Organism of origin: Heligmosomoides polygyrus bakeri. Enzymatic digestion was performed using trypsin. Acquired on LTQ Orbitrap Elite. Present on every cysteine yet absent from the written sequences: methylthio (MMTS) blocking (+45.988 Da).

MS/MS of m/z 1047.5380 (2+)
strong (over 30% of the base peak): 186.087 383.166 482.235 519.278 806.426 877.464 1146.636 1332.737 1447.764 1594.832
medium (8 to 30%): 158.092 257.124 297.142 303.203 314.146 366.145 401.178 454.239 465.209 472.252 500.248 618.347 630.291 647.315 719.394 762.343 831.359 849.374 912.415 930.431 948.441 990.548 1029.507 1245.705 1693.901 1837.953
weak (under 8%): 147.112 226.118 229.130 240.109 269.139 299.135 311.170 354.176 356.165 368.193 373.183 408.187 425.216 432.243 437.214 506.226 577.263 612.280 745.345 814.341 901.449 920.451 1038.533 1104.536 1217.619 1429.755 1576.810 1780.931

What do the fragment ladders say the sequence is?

For precursor m/z 1047.5380 and charge 2+: neutral mass 2093.061 Da.

Take water plus a proton (19.018) as the start and read the y series from the C-terminus:
y1 147.112: +128.094 = K
y? 303.203: +156.091 = a gap consistent with R, or G + V
y? 432.243: +129.040 = E
y? 519.278: +87.035 = S
y? 618.347: +99.069 = V
y? 719.394: +101.047 = T
y? 806.426: +87.032 = S
y? 877.464: +71.038 = A
y? 990.548: +113.084 = L/I
y? 1146.636: +156.088 = a gap consistent with R, or G + V
y? 1245.705: +99.069 = V
y? 1332.737: +87.032 = S
y? 1447.764: +115.027 = D
y? 1594.832: +147.068 = F
y? 1693.901: +99.069 = V
y? 1780.931: +87.030 = S
y? 1837.953: +57.022 = G
Final y -> MH+: 256.12 = a gap consistent with Q + Q

From the N-terminus, the b series, with one proton (1.007) as its origin:
b2 186.087: +185.080 = a gap consistent with A + N, or G + Q
b3 257.124: +71.037 = A
b4 314.146: +57.022 = G
b5 401.178: +87.032 = S
b6 500.248: +99.070 = V
b7 647.315: +147.067 = F
b8 762.343: +115.028 = D
b9 849.374: +87.031 = S
b10 948.441: +99.067 = V
b? 1104.536: +156.095 = a gap consistent with R, or G + V
b? 1217.619: +113.083 = L/I

So far the sequence reads [gap 185.080]AGSVFDSV[gap 156.095]LASTVSE[gap 156.091]K, with masses in place of the unread parts. Mass does not tell L from I, so L stands for either.

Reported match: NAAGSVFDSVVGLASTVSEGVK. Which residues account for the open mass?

185.080 Da is NA, whose residues add up to 185.080.
156.095 Da is VG, whose residues add up to 156.090.
156.091 Da is GV, whose residues add up to 156.090.
The whole peptide comes to 2093.064 Da, against 2093.061 measured.

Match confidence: near certain, 99%
Ion assignments:
  147.112 y1
  158.092 a2
  186.087 b2
  229.130 a3
  257.124 b3
  303.203 y3
  314.146 b4
  373.183 a5
  383.166 b5-18
  401.178 b5
  432.243 y4
  472.252 a6
  482.235 b6-18
  500.248 b6
  519.278 y5
  618.347 y6
  630.291 b7-17
  647.315 b7
  719.394 y7
  762.343 b8
  806.426 y8
  831.359 b9-18
  849.374 b9
  877.464 y9
  920.451 a10
  930.431 b10-18
  948.441 b10
  990.548 y10
  1029.507 b11-18
  1038.533 parent-18(2+)
  1104.536 b12
  1146.636 y12
  1217.619 b13
  1245.705 y13
  1332.737 y14
  1429.755 y15-18
  1447.764 y15
  1576.810 y16-18
  1594.832 y16
  1693.901 y17
  1780.931 y18
  1837.953 y19